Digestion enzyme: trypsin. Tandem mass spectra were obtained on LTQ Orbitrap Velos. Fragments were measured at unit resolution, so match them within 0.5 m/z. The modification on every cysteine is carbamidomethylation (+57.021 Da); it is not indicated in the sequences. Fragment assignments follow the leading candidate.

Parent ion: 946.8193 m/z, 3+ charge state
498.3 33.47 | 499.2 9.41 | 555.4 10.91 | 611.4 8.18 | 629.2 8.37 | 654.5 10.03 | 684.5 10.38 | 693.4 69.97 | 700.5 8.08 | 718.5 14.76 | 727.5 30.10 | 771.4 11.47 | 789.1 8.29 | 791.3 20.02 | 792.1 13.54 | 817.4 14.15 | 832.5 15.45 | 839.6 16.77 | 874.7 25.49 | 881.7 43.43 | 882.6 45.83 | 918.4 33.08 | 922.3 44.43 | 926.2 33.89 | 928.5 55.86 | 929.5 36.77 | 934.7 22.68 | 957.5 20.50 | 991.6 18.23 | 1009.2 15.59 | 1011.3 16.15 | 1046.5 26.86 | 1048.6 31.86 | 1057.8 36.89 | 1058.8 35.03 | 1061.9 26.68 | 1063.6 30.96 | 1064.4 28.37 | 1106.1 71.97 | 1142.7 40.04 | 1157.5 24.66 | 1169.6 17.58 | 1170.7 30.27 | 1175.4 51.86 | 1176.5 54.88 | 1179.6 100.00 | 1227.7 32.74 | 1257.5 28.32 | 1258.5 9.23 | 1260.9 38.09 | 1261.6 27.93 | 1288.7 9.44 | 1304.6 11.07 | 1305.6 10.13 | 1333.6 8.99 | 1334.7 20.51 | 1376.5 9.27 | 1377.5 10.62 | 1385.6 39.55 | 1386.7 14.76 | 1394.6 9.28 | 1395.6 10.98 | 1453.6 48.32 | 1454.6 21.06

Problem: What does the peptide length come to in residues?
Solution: Peptide length = 24 residues.

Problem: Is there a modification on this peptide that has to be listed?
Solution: Yes, it is modified: a heavy SILAC label on R10 and a heavy SILAC label on K24.

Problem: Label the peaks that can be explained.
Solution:
1179.6  y20^2
1106.1  y19^2
693.4  y12^2
1175.4  y10
1453.6  b12
1142.7  b19^2
1385.6  y12
1260.9  y21^2
498.3  y4
918.4  y8
1227.7  b21^2
1048.6  y18^2
727.5  b12^2
1257.5  b10
1046.5  y9
874.7  y15^2
1157.5  y10-18
1454.6  b12+i
1334.7  y22^2
791.3  y14^2
991.6  y17^2
1011.3  b17^2
832.5  b14^2
718.5  b12-18^2
1386.7  y12+i
817.4  y7
555.4  y5
654.5  y6
1288.7  y11
499.2  y4+i
1258.5  b10+i
1333.6  b23-18^2
629.2  b10^2

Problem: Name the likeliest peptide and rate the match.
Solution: GLFYFDNSFR(+10)PVPLEQTYVGITEK(+8)
Posterior probability: 99%

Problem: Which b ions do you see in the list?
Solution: b10, b12, b14, b17, b19 and b21.

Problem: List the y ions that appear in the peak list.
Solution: y4, y5, y6, y7, y8, y9, y10, y11, y12, y14, y15, y17, y18, y19, y20, y21 and y22.

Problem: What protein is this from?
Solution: U5 small nuclear ribonucleoprotein 200 kDa helicase (SNRNP200, O75643), residues 672 to 695.

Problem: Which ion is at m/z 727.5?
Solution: Ion: b12^2. m/z: 727.5. Corresponds to the first 12 residues (GLFYFDNSFRPV), charge 2+.